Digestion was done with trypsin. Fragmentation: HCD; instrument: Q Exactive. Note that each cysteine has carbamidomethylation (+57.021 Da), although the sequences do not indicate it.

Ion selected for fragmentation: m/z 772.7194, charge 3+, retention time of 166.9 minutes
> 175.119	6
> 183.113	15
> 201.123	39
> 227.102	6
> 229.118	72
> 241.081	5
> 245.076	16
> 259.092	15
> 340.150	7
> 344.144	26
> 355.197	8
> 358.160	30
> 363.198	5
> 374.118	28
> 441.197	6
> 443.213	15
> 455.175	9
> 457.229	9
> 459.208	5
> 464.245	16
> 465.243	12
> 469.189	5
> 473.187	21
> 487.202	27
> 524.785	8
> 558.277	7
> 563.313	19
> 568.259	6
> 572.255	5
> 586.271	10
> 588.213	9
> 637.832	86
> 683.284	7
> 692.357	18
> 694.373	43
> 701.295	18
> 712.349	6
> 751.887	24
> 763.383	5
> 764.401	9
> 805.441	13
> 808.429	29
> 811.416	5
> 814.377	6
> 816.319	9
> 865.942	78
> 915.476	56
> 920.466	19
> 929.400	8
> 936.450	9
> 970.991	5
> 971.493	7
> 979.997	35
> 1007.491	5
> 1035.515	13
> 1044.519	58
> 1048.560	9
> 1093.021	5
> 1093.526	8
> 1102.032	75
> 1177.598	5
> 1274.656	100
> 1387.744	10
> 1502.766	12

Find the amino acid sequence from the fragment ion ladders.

At charge 3+, a precursor m/z of 772.7194 gives a neutral mass of 2315.136 Da.

y ladder, starting at 19.018 for water plus a proton, read from the C-terminus:
y1 175.119: +156.101 = R
y3 363.198: +188.079 = a gap that could be G + M, or S + T
y4 464.245: +101.047 = T
y5 563.313: +99.068 = V
y6 692.357: +129.044 = E
y7 805.441: +113.084 = L/I
y8 920.466: +115.025 = D
y9 1048.560: +128.094 = K
y10 1177.598: +129.038 = E
y11 1274.656: +97.058 = P
y12 1387.744: +113.088 = L/I
y13 1502.766: +115.022 = D
Whole peptide (MH+) minus the last y ion: 813.38 = an unassigned stretch

b ladder from the N-terminus, baseline proton = 1.007:
b2 229.118: +228.111 = a gap that could be D + L/I, or E + V, or M + P
b3 358.160: +129.042 = E
b4 487.202: +129.042 = E
b5 586.271: +99.069 = V
b6 701.295: +115.024 = D
b7 814.377: +113.082 = L/I
b8 929.400: +115.023 = D

These singly charged ions give only part of the sequence: {228.111}EEVDLDLPEKDLEVT{188.079}R. L is written for L/I.

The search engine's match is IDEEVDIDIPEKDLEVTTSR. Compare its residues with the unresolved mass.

- ID: calculated 228.111, observed 228.111
- TS: calculated 188.080, observed 188.079
Peptide mass: 2315.138 Da (calculated).

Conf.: almost certain
Fragment assignments: y1 = 175.119, a2 = 201.123, internal PE = 227.102, b2 = 229.118, internal EE-H2O = 241.081, internal DE = 245.076, internal EE = 259.092, b3-H2O = 340.150, internal EVD = 344.144, internal PEK = 355.197, b3 = 358.160, y3 = 363.198, internal DEE = 374.118, internal VDID = 443.213, internal EVDI = 457.229, a4 = 459.208, y4 = 464.245, b4-H2O = 469.189, internal DEEV = 473.187, b4 = 487.202, y9²⁺ = 524.785, a5 = 558.277, y5 = 563.313, b5-H2O = 568.259, b5 = 586.271, y11²⁺ = 637.832, b6-H2O = 683.284, y6 = 692.357, y12²⁺ = 694.373, b6 = 701.295, internal PEKDLE = 712.349, y13²⁺ = 751.887, y7 = 805.441, y14²⁺ = 808.429, b7 = 814.377, y15²⁺ = 865.942, y16²⁺ = 915.476, y8 = 920.466, b8 = 929.400, y17-H2O²⁺ = 970.991, y17-NH3²⁺ = 971.493, y17²⁺ = 979.997, y18-H2O²⁺ = 1035.515, y18²⁺ = 1044.519, y9 = 1048.560, y19-H2O²⁺ = 1093.021, y19-NH3²⁺ = 1093.526, y19²⁺ = 1102.032, y10 = 1177.598, y11 = 1274.656, y12 = 1387.744, y13 = 1502.766